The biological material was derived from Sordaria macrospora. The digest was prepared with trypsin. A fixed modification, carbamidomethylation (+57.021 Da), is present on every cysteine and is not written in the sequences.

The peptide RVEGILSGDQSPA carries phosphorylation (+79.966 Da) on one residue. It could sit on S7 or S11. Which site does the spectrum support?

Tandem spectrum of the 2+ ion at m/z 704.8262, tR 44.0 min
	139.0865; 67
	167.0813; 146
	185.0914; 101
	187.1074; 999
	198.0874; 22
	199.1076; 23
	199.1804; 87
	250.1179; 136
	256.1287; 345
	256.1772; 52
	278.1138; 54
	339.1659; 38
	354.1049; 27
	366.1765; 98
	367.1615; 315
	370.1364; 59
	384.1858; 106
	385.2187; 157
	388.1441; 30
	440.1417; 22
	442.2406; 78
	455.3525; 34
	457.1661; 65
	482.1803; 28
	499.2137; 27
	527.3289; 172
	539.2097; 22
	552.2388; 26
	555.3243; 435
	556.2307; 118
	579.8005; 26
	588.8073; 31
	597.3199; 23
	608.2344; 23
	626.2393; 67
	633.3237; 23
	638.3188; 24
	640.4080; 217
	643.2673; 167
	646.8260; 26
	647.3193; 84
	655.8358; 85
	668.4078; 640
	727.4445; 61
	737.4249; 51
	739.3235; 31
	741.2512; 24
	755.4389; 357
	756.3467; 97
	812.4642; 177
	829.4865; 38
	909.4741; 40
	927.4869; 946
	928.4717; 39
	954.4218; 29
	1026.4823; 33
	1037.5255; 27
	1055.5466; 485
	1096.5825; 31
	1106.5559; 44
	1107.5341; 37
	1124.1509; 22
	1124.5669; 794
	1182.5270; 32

S11 fits b7 at 755.4389, b9 at 927.4869 and b10 at 1055.5466; the alternative, S7, fails to. RVEGILSGDQS[Phospho]PA, with S11 as the site.

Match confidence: 99%
Matched peaks:
y2	187.1074
y3	354.1049
y7	741.2512
b2	256.1772
b3	385.2187
b4	442.2406
b5	555.3243
b6	668.4078
b7	755.4389
b8	812.4642
b9	927.4869
b10	1055.5466
y3-H3PO4	256.1287
y4-H3PO4	384.1858
y5-H3PO4	499.2137
y6-H3PO4	556.2307
y7-H3PO4	643.2673
y8-H3PO4	756.3467
b7-H2O	737.4249
b9-H2O	909.4741
b11-H3PO4	1124.5669
a5	527.3289
a7	727.4445
prec-H3PO4++	655.8358
internal-SGDQ	388.1441